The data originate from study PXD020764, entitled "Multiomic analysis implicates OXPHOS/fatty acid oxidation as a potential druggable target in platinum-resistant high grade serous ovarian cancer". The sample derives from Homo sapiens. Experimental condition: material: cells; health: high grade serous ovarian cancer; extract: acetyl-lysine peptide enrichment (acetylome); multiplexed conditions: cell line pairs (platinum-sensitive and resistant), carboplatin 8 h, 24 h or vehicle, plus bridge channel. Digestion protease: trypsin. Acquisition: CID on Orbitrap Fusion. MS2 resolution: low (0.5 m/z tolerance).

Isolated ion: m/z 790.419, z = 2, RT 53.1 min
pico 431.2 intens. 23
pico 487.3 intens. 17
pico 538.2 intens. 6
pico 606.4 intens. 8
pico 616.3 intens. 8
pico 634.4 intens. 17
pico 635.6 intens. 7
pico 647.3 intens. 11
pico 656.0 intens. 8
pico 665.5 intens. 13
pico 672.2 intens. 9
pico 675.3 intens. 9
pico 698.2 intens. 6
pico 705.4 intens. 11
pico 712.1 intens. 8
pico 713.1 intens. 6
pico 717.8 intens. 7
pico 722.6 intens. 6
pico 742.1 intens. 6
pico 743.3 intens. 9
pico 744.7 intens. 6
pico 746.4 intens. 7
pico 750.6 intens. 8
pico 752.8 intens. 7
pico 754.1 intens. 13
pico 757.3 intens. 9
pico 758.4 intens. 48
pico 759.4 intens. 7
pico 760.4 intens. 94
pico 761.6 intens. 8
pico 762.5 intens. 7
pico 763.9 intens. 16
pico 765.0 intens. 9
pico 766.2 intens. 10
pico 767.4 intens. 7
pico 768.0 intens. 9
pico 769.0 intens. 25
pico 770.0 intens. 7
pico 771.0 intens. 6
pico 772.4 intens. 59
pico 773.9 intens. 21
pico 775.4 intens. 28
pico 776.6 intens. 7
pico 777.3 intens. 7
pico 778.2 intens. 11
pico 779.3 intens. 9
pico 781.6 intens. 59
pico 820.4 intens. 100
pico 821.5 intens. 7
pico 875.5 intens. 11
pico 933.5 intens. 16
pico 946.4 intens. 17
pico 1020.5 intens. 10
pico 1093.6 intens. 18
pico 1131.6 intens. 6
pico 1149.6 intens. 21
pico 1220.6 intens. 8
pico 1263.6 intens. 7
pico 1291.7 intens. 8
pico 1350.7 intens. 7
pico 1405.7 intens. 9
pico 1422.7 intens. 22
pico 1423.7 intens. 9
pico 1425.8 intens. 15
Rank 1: (tmt)-SK(ac)FADLSEAANR
Reliability: confident, 99%
Lower-ranked matches: none
PTMs: a TMT 6/10/11-plex tag on the N-terminus and acetylation on K2
Elemental formula: C65[13C]4H111N18[15N]O23
Monoisotopic mass: 1578.8205 Da
Explained intensity: 49%
Bond coverage: 10 of 11
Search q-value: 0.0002
Source protein: Vimentin (VIM, P08670)
Position in protein: 293-304
Observed mass: 1578.823 Da
Order not fixed by the main ion series: S1-K2
Peak labels: 431.2 -> y4; 487.3 -> b2; 538.2 -> y10-H2O^2; 606.4 -> a3; 616.3 -> b3-H2O; 634.4 -> b3; 647.3 -> y6; 705.4 -> b4; 760.4 -> y7; 781.6 -> precursor-H2O^2; 820.4 -> b5; 821.5 -> b5+i; 875.5 -> y8; 933.5 -> b6; 946.4 -> y9; 1020.5 -> b7; 1093.6 -> y10; 1131.6 -> b8-H2O; 1149.6 -> b8; 1220.6 -> b9; 1291.7 -> b10; 1405.7 -> b11